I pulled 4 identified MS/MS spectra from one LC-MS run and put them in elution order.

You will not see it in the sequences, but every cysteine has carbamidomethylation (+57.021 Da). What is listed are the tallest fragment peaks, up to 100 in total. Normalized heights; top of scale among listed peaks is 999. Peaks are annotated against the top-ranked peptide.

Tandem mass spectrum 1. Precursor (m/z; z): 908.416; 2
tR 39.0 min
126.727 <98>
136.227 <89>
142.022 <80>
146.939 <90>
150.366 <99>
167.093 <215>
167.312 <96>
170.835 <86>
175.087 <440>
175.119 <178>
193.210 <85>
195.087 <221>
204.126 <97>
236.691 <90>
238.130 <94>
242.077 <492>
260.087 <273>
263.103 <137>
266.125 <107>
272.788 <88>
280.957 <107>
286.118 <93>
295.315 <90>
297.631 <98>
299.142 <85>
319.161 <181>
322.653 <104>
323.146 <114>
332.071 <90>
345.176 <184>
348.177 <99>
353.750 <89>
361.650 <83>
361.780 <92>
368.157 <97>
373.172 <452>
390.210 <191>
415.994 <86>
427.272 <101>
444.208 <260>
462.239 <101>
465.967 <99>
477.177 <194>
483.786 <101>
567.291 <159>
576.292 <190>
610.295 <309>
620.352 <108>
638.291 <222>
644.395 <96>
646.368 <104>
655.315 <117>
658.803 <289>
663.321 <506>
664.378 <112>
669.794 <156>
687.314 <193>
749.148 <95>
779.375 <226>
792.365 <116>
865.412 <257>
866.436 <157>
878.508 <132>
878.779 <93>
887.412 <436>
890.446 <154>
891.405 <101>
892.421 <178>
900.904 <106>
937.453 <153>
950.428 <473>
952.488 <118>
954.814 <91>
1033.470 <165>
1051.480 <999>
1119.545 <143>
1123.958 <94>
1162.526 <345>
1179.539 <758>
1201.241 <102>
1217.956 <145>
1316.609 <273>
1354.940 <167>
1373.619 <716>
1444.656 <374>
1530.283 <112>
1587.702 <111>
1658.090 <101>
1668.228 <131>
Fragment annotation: 175.119 (y1 +R), 390.210 (y4 +GTG), 576.292 (y5 +W), 663.321 (y6 +S), 792.365 (y7 +E), 950.428 (y9 +SA), 1051.480 (y10 +T), 1179.539 (y11 +Q), 1316.609 (y12 +H), 658.803 (y12^2), 1373.619 (y13 +G), 687.314 (y13^2), 1444.656 (y14 +A), 779.375 (y15^2 +L), 1033.470 (y10-18), 266.125 (internal AGH), 323.146 (internal GHQ)
Peptide matches:
* (ac)-SELAGHQTSAESWGTGR 99%
Share of listed intensity explained: 36%
From protein: Large ribosomal subunit protein uL4 (RPL4, P36578)
Residues whose order the peaks leave open: S1-E2, S9-A10, G14-G16

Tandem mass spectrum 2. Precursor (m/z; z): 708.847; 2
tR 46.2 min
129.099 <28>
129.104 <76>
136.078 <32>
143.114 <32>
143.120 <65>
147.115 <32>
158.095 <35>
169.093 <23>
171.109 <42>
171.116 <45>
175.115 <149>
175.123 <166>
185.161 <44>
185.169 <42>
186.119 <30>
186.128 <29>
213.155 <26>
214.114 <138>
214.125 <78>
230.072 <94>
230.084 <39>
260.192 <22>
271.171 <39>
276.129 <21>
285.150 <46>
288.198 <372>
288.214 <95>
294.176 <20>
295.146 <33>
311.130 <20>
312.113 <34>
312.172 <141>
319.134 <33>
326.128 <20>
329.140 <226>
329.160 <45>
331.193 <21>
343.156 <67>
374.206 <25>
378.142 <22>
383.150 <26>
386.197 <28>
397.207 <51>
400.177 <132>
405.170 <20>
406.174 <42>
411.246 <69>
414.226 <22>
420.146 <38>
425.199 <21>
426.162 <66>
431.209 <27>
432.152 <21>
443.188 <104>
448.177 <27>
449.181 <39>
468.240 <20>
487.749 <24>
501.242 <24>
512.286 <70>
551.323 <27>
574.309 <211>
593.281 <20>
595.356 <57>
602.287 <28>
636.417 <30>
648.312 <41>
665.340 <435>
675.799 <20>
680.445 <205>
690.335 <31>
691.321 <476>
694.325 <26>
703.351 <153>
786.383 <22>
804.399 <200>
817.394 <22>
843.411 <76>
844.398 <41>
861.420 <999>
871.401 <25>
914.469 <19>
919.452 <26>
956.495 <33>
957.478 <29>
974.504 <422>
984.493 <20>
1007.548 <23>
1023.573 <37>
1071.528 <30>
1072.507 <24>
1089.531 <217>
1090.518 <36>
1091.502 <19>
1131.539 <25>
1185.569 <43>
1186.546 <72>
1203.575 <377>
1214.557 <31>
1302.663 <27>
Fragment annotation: 411.246 (y3 +VHR), 574.309 (y4 +Y), 703.351 (y5 +E), 804.399 (y6 +T), 861.420 (y7 +G), 431.209 (y7^2), 974.504 (y8 +L), 1089.531 (y9 +D), 1203.575 (y10 +N), 602.287 (y10^2), 443.188 (b4), 786.383 (y6-18), 843.411 (y7-18), 844.398 (y7-17), 956.495 (y8-18), 957.478 (y8-17), 1071.528 (y9-18), 1072.507 (y9-17), 1185.569 (y10-18), 1186.546 (y10-17), 593.281 (y10-18^2), 426.162 (b4-17), 136.078 (imm. Y)
Peptide matches:
* (carb)-AVNDLGTEYVHR 99%
Share of listed intensity explained: 41%
From protein: Glutaminase kidney isoform, mitochondrial (GLS, O94925)
Residues whose order the peaks leave open: A1-V2, V10-R12

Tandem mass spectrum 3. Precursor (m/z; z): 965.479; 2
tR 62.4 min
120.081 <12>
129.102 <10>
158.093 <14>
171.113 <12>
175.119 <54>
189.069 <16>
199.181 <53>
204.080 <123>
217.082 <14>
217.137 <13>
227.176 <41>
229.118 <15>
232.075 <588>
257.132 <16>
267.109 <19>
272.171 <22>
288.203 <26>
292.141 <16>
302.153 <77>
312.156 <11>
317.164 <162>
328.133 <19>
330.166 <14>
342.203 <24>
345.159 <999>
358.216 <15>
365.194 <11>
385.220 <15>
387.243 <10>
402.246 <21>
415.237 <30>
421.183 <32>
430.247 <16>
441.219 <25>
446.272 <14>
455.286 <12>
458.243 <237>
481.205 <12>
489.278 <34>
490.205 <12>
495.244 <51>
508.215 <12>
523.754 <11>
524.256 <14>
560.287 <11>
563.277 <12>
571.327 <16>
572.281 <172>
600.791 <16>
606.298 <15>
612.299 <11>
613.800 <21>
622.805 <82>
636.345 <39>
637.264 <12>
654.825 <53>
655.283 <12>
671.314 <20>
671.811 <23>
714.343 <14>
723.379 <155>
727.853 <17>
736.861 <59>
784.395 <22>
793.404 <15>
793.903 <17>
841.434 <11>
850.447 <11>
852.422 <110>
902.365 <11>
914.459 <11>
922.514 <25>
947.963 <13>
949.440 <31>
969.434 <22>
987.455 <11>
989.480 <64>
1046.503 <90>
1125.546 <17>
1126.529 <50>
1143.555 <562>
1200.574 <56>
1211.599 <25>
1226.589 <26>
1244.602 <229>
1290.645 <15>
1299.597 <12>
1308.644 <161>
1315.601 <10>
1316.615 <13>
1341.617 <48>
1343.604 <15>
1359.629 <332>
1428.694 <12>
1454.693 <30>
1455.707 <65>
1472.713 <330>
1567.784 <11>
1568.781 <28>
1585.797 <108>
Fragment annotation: 175.119 (y1 +R), 288.203 (y2 +L), 402.246 (y3 +N), 489.278 (y4 +S), 636.345 (y5 +F), 723.379 (y6 +S), 852.422 (y7 +E), 989.480 (y8 +H), 495.244 (y8^2), 1046.503 (y9 +G), 523.754 (y9^2), 1143.555 (y10 +P), 572.281 (y10^2), 1244.602 (y11 +T), 622.805 (y11^2), 1359.629 (y12 +D), 1472.713 (y13 +I), 736.861 (y13^2), 1585.797 (y14 +I), 793.404 (y14^2), 232.075 (b2 +(carb)-GM), 345.159 (b3 +L), 458.243 (b4 +I), 571.327 (b5 +I), 158.093 (y1-17), 385.220 (y3-17), 1125.546 (y10-18), 1126.529 (y10-17), 563.277 (y10-18^2), 1226.589 (y11-18), 613.800 (y11-18^2), 1341.617 (y12-18), 671.314 (y12-18^2), 671.811 (y12-17^2), 1454.693 (y13-18), 727.853 (y13-18^2), 1567.784 (y14-18), 1568.781 (y14-17), 784.395 (y14-18^2), 841.434 (y15-17^2), 204.080 (a2), 317.164 (a3), 430.247 (a4), 199.181 (internal LI-28), 217.082 (internal DT), 227.176 (internal LI), 229.118 (internal ID), 267.109 (internal HE), 292.141 (internal PGH), 312.156 (internal IDT-18), 330.166 (internal IDT), 342.203 (internal IID), 358.216 (internal MLI), 421.183 (internal PGHE), 455.286 (internal LIID), 508.215 (internal PGHES), 655.283 (internal PGHESF), 120.081 (imm. F), 524.256 (y9^2 13C), 793.903 (y14^2 13C)
Peptide matches:
* (carb)-GMLIIDTPGHESFSNLR 99%
Share of listed intensity explained: 85%
From protein: Eukaryotic translation initiation factor 5B (EIF5B, O60841)
Residues whose order the peaks leave open: G1-M2

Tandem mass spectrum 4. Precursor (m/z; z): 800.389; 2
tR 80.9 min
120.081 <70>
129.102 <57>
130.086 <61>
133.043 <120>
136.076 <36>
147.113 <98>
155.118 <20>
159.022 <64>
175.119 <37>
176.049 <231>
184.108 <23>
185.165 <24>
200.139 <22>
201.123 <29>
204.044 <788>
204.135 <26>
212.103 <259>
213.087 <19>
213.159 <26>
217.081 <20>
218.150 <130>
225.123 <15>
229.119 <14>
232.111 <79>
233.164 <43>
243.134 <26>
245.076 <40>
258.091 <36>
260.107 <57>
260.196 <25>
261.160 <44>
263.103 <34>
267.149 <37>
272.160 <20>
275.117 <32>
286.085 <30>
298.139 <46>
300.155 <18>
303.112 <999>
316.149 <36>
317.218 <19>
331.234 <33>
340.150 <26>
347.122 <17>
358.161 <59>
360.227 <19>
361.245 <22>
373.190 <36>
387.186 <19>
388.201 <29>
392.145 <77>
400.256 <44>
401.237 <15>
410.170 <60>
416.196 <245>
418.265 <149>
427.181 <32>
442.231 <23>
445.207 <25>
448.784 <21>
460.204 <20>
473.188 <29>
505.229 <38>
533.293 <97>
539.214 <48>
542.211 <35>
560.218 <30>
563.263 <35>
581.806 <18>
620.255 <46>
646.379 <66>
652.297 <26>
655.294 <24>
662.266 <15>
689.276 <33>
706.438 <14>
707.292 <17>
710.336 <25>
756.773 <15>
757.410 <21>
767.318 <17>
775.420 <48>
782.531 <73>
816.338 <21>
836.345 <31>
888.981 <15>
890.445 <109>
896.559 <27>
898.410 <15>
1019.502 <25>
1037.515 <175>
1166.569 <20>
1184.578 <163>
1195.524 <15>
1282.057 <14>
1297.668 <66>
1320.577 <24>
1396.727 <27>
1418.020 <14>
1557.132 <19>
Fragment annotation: 147.113 (y1 +K), 218.150 (y2 +A), 331.234 (y3 +I), 418.265 (y4 +S), 533.293 (y5 +D), 646.379 (y6 +L), 775.420 (y7 +E), 890.445 (y8 +D), 1037.515 (y9 +F), 1184.578 (y10 +F), 1297.668 (y11 +L), 1396.727 (y12 +V), 204.044 (b1 +(carb)-C), 303.112 (b2 +V), 416.196 (b3 +L), 563.263 (b4 +F), 710.336 (b5 +F), 129.102 (y1-18), 130.086 (y1-17), 200.139 (y2-18), 201.123 (y2-17), 400.256 (y4-18), 401.237 (y4-17), 757.410 (y7-18), 1019.502 (y9-18), 1166.569 (y10-18), 176.049 (a1), 275.117 (a2), 388.201 (a3), 185.165 (internal VL-28), 213.159 (internal VL), 217.081 (internal DE-28), 225.123 (internal EL-18), 229.119 (internal LD), 233.164 (internal LF-28), 243.134 (internal EL), 245.076 (internal DE), 261.160 (internal LF), 263.103 (internal FD), 272.160 (internal SIA), 298.139 (internal LDS-18), 316.149 (internal LDS), 340.150 (internal DEL-18), 358.161 (internal DEL), 360.227 (internal VLF), 387.186 (internal DSIA), 392.145 (internal FDE), 410.170 (internal FFD), 473.188 (internal DELD), 505.229 (internal FDEL), 539.214 (internal FFDE), 120.081 (imm. F), 133.043 (imm. C(cam))
Peptide matches:
* (carb)-CVLFFDELDSIAK 99%
Share of listed intensity explained: 76%
From protein: Transitional endoplasmic reticulum ATPase (VCP, P55072)
Residues whose order the peaks leave open: none

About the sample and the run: Derived from Homo sapiens. Conditions of this sample: clinical group: histologically normal; time: adult; material: CD4+ T cells; extract: basic reversed-phase peptide fractionation; method: basic reversed-phase fractionation, LTQ Orbitrap Elite; fraction: 20. Tandem mass spectra were obtained by HCD.